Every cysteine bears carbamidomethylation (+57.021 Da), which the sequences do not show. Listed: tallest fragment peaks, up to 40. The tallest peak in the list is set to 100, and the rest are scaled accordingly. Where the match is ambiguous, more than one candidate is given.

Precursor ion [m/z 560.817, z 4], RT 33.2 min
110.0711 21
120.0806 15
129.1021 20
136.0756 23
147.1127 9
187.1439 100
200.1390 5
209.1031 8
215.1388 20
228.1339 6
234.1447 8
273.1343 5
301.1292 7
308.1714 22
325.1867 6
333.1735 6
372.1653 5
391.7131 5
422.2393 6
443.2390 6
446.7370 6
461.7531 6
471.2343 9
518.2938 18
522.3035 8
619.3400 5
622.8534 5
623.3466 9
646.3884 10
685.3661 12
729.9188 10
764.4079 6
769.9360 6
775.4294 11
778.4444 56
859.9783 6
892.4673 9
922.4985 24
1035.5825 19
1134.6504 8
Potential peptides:
- TLVAHYPPVQVLFEKGNLSK: confident, 99%
Mods: none
Calculated mass: 2239.2365 Da
Intensity explained: 95%
Cleavages seen: 13 of 19
Observed mass: 2239.239 Da
What each peak is: imm(H) 110.0711, imm(F) 120.0806, y1-H2O 129.1021, imm(Y) 136.0756, y1 147.1127, a2 187.1439, internal VQ-CO 200.1390, internal AH 209.1031, b2 215.1388, internal VQ 228.1339, y2 234.1447, internal HY-CO 273.1343, internal HY 301.1292, y8+++ 308.1714, internal PVQ 325.1867, internal AHY 372.1653, b7++ 391.7131, internal PPVQ 422.2393, y8++ 461.7531, internal VAHY 471.2343, y5 518.2938, b5 522.3035, y16+++ 619.3400, y11-H2O++ 622.8534, y11-NH3++ 623.3466, y6 646.3884, b6 685.3661, y13++ 729.9188, b7-H2O 764.4079, y14-NH3++ 769.9360, y7 775.4294, y14++ 778.4444, y15++ 859.9783, y8 922.4985, y9 1035.5825, y10 1134.6504

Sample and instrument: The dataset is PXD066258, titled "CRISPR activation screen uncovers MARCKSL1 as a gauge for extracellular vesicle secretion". The sample material stems from Homo sapiens. Proteolytic enzyme: trypsin. Fragmented using HCD.